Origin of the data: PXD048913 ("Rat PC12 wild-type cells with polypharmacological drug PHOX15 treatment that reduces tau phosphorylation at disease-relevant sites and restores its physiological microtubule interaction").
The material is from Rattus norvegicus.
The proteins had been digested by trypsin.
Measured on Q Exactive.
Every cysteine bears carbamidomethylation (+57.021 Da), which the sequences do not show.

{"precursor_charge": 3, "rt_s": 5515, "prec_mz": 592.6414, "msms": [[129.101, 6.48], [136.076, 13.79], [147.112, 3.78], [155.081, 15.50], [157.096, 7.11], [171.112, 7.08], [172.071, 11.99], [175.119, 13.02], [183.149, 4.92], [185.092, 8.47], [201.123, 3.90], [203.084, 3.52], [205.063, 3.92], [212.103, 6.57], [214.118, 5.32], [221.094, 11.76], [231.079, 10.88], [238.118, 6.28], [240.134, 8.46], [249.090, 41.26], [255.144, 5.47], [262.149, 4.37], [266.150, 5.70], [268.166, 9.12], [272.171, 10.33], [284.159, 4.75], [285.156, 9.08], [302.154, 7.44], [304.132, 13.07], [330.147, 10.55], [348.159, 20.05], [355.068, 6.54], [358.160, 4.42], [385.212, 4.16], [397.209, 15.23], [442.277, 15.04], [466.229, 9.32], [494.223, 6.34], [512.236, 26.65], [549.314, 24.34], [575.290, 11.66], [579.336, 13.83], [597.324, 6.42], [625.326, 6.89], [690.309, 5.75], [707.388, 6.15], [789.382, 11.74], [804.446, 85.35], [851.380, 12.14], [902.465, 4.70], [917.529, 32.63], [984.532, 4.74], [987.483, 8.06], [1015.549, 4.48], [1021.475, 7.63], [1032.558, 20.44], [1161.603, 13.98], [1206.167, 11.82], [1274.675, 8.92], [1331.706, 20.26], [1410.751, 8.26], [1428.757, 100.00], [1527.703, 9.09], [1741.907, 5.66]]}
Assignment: M[+15.9949]TVPGLEDLPQHGLPR (prob. 0.99)
Monoisotopic mass: 1774.9036 Da
Precursor mass error: -0.7 ppm
Bond coverage: 13 of 15
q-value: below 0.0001
Organism: Rattus norvegicus
Observed mass: 1774.902 Da
Ion assignments:
155.08  internal-PG
171.11  internal-GL
175.12  y(1)
185.09  b(2)-CH4SO
201.12  internal-TV
221.09  a(2)
231.08  b(2)-H2O
249.09  b(2)
255.14  y(2)-NH3
268.17  internal-PGL
272.17  y(2)
284.16  b(3)-CH4SO
330.15  b(3)-H2O
348.16  b(3)
358.16  internal-LED
397.21  internal-PGLE
442.28  y(4)
512.24  internal-PGLED
579.34  y(5)
707.39  y(6)
804.45  y(7)
917.53  y(8)
1032.56  y(9)
1161.60  y(10)
1274.68  y(11)
1331.71  y(12)
1410.75  y(13)-H2O
1428.76  y(13)